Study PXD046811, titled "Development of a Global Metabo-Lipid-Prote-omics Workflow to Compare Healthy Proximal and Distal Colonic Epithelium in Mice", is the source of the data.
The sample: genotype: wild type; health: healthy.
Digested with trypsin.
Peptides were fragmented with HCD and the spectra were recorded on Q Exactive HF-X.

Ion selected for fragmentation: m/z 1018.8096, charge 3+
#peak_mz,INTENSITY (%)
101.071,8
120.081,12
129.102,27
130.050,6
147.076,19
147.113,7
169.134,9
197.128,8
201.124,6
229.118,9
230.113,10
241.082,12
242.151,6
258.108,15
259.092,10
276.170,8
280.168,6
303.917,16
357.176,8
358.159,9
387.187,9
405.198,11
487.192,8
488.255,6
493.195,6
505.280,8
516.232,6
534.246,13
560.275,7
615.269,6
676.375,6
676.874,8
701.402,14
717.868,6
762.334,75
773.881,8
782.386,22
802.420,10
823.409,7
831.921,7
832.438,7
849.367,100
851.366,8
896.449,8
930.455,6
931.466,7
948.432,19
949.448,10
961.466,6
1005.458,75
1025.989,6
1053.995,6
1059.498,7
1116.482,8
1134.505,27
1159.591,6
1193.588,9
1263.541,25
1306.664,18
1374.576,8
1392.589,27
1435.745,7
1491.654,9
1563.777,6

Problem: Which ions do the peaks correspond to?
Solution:
147.113,y1
405.198,y3
534.246,y4
762.334,y6
849.367,y7
948.432,y8
1005.458,y9
1134.505,y10
1263.541,y11
1392.589,y12
1491.654,y13
276.170,b2
505.280,b4
701.402,b6
1193.588,b10
1306.664,b11
717.868,b12 2+
1563.777,b13
782.386,b13 2+
831.921,b14 2+
896.449,b15 2+
1053.995,b18 2+
129.102,y1-H2O
387.187,y3-H2O
516.232,y4-H2O
1116.482,y10-H2O
1374.576,y12-H2O
488.255,b4-NH3
773.881,b13-NH3 2+
823.409,b14-NH3 2+
169.134,int PV-CO
197.128,int PV
201.124,int VT
229.118,int EV
230.113,int TQ
241.082,int EE-H2O
242.151,int IQ
258.108,int QE
259.092,int EE
357.176,int QEV
358.159,int DEI
493.195,int TFDE
560.275,int PVTFD
101.071,imm. Q
120.081,imm. F

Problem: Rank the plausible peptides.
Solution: FKTQPVTFDEIQEVEEEGVSPMEEEK
P(correct): 99%

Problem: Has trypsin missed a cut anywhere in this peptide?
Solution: The number of missed sites is 1: after K2.